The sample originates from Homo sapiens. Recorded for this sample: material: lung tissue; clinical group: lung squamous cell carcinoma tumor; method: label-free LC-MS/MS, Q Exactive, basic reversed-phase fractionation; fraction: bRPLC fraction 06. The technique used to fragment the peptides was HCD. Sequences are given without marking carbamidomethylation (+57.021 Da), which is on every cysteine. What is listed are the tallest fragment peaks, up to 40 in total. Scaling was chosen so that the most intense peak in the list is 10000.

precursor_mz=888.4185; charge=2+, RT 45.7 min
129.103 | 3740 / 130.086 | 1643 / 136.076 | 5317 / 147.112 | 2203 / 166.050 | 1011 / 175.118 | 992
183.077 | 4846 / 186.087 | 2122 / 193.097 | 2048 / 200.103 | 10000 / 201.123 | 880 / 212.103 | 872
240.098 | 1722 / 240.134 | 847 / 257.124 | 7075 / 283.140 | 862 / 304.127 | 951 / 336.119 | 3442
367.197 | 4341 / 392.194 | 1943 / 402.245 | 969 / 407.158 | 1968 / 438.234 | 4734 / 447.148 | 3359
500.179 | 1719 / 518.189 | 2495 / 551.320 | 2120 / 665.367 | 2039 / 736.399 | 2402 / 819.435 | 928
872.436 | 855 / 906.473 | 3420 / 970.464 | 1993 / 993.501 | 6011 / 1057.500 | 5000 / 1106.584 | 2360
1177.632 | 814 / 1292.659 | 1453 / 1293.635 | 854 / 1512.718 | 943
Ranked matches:
- AQGYDALSSM[+15.9949]ANIAGYK (prob. 99%)
Formula: C76H118N20O27S
Calculated monoisotopic mass: 1774.8196 Da
Matched intensity: 80%
Bond coverage: 10 of 16
Protein's organism: Homo sapiens
Neutral mass: 1774.822 Da
Order not fixed by the main ion series: A1-Q2, Y4-L7, S9-M10, G15-Y16
Fragment matches:
129.103 | 3740 y1-H2O / 130.086 | 1643 y1-NH3 / 136.076 | 5317 imm Y / 147.112 | 2203 y1 / 166.050 | 1011 ? / 175.118 | 992 ?
183.077 | 4846 b2-NH3 / 186.087 | 2122 int(QG) / 193.097 | 2048 ? / 200.103 | 10000 b2 / 201.123 | 880 int(LS) / 212.103 | 872 ?
240.098 | 1722 b3-NH3 / 240.134 | 847 ? / 257.124 | 7075 b3 / 283.140 | 862 ? / 304.127 | 951 ? / 336.119 | 3442 int(GYD)
367.197 | 4341 y3 / 392.194 | 1943 ? / 402.245 | 969 ? / 407.158 | 1968 int(GYDA) / 438.234 | 4734 y4 / 447.148 | 3359 ?
500.179 | 1719 ? / 518.189 | 2495 b5-NH3 / 551.320 | 2120 y5 / 665.367 | 2039 y6 / 736.399 | 2402 y7 / 819.435 | 928 y8-CH4SO
872.436 | 855 ? / 906.473 | 3420 y9-CH4SO / 970.464 | 1993 y9 / 993.501 | 6011 y10-CH4SO / 1057.500 | 5000 y10 / 1106.584 | 2360 y11-CH4SO
1177.632 | 814 ? / 1292.659 | 1453 ? / 1293.635 | 854 ? / 1512.718 | 943 ?